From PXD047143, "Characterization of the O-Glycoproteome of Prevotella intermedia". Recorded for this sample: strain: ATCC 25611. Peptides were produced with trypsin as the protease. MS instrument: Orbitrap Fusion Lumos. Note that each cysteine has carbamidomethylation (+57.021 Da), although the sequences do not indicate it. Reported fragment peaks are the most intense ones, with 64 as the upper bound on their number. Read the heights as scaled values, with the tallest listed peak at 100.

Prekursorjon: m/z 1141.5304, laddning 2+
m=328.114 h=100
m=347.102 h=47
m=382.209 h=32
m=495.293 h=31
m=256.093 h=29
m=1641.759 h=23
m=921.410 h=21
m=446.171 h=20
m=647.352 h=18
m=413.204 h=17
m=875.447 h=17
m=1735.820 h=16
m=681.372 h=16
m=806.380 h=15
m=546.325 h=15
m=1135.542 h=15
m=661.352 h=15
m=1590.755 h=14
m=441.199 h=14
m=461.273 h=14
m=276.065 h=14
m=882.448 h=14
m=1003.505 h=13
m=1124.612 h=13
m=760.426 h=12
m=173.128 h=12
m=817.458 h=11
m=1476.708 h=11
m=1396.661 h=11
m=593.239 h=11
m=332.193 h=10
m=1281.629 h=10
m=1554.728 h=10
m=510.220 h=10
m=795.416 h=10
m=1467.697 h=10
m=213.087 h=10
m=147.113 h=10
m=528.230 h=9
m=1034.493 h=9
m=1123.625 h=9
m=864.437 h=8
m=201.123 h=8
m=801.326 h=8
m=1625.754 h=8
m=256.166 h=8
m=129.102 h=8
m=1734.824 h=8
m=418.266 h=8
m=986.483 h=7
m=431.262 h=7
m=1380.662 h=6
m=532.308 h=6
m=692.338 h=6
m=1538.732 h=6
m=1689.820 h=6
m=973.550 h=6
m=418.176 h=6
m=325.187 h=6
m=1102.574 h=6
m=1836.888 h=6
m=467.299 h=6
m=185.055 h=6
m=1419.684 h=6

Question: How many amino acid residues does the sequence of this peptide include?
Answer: Number of residues: 21.

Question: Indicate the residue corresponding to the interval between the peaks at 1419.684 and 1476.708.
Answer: The spacing of 57.024 matches glycine (G), whose residue mass is 57.021.

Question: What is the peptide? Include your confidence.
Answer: DCAVFVNGGNLTIDNCTVNAK
Match probability: 99%
Runners-up: -

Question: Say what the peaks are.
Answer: 347.102 [b_3]; 921.410 [y_8]; 446.171 [b_4]; 806.380 [y_7]; 1135.542 [y_10]; 1590.755 [y_15]; 276.065 [b_2]; 1476.708 [y_14]; 593.239 [b_5]; 332.193 [y_3]; 147.113 [y_1]; 1034.493 [y_9]; 201.123 [y_2-NH3]; 129.102 [y_1-H2O]; 431.262 [y_4]; 532.308 [y_5]; 692.338 [y_6]; 1689.820 [y_16]; 418.176 [a_4]; 1836.888 [y_17]; 1419.684 [y_13]